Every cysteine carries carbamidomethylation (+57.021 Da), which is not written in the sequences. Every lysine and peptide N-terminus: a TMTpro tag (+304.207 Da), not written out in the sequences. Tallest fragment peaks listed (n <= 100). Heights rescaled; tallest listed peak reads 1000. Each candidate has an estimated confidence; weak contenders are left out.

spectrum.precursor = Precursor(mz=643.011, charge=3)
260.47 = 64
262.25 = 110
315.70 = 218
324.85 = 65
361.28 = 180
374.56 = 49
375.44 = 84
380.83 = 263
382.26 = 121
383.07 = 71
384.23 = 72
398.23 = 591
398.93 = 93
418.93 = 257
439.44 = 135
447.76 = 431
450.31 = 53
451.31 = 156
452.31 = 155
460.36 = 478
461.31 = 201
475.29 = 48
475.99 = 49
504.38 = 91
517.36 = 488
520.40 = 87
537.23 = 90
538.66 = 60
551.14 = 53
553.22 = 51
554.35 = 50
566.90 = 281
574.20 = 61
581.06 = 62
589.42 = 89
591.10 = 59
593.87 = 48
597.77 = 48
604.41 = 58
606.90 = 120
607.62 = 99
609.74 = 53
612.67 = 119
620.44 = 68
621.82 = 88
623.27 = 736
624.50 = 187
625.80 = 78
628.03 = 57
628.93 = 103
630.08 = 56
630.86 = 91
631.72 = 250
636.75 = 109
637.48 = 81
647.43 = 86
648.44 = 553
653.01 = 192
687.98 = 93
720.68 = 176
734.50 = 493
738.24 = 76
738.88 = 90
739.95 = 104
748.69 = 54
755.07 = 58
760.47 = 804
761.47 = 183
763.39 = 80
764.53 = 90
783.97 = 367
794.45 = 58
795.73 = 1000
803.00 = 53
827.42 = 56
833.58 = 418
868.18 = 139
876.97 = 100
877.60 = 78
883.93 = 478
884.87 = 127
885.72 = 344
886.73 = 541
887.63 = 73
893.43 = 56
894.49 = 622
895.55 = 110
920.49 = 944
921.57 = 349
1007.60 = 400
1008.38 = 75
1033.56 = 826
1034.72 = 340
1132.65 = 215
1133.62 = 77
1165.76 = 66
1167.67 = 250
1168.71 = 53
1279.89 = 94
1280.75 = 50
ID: NTQFVLCHYVVSR, 99%
Chemical formula: C80[13C]7H136N22[15N]2O23S
Monoisotopic mass: 1926.0106 Da
Explained intensity: 54%
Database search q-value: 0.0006
Protein match: Sterol 26-hydroxylase, mitochondrial (Cyp27a1, Q9DBG1)
Location: 424-436
Protein's organism: Mus musculus
Neutral mass: 1926.011 Da
Fragment matches: 262.25 -> y2, 361.28 -> y3, 380.83 -> y6++, 460.36 -> y4, 461.31 -> y4 isotope, 504.38 -> b6++, 517.36 -> y8++, 520.40 -> b2, 566.90 -> y9++, 620.44 -> a3, 623.27 -> y5, 648.44 -> b3, 653.01 -> b8++, 734.50 -> b9++, 755.07 -> y12++, 760.47 -> y6, 761.47 -> y6 isotope, 783.97 -> b10++, 833.58 -> b11++, 868.18 -> b12-H2O++, 876.97 -> b12++, 894.49 -> b5, 895.55 -> b5 isotope, 920.49 -> y7, 921.57 -> y7 isotope, 1007.60 -> b6, 1033.56 -> y8, 1034.72 -> y8 isotope, 1132.65 -> y9, 1133.62 -> y9 isotope, 1167.67 -> b7, 1168.71 -> b7 isotope

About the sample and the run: Taxon: Mus musculus. The sample: material: liver; mixed channels: liver from 8 mouse strains (129S1/SvImJ, A/J, C57BL/6J, CAST/EiJ, NOD/ShiLtJ, NZO/HlLtJ, PWK/PhJ, WSB/EiJ). Peptides were produced with trypsin as the protease. The fragmentation method was CID, and the measurements were made on Orbitrap Eclipse. Fragment tolerance: 0.5 m/z.